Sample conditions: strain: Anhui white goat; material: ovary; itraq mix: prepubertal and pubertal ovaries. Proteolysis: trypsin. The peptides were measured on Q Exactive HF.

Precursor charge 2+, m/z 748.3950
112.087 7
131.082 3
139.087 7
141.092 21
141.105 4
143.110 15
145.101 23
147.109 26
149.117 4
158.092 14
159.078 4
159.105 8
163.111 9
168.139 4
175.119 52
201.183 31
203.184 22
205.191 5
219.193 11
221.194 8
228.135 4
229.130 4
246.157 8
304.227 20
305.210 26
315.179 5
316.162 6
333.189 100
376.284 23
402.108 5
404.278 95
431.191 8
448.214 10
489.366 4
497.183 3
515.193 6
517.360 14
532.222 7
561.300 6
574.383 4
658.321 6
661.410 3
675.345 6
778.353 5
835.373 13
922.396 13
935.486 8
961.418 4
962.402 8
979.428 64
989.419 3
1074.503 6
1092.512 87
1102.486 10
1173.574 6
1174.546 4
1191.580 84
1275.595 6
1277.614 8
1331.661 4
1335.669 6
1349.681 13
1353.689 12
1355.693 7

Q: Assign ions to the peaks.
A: 175.119 (y_1), 246.157 (y_2), 333.189 (y_3), 448.214 (y_4), 561.300 (y_5), 675.345 (y_6), 778.353 (y_7), 835.373 (y_8), 922.396 (y_9), 979.428 (y_10), 1092.512 (y_11), 404.278 (b_1), 517.360 (b_2), 574.383 (b_3), 661.410 (b_4), 935.486 (b_7), 158.092 (y_1-NH3), 229.130 (y_2-NH3), 315.179 (y_3-H2O), 316.162 (y_3-NH3), 431.191 (y_4-NH3), 658.321 (y_6-NH3), 961.418 (y_10-H2O), 962.402 (y_10-NH3), 1074.503 (y_11-H2O), 376.284 (a_1), 489.366 (a_2), 131.082 (internal-SA-CO), 159.078 (internal-SA), 228.135 (internal-NL), 112.087 (imm. R-NH3)

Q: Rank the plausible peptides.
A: [+304.2054]-VIGSGCNLDSAR (0.99)

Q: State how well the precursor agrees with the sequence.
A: Theory gives m/z 748.3956; the error is then -0.9 ppm.

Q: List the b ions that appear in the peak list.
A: b1, b2, b3, b4 and b7.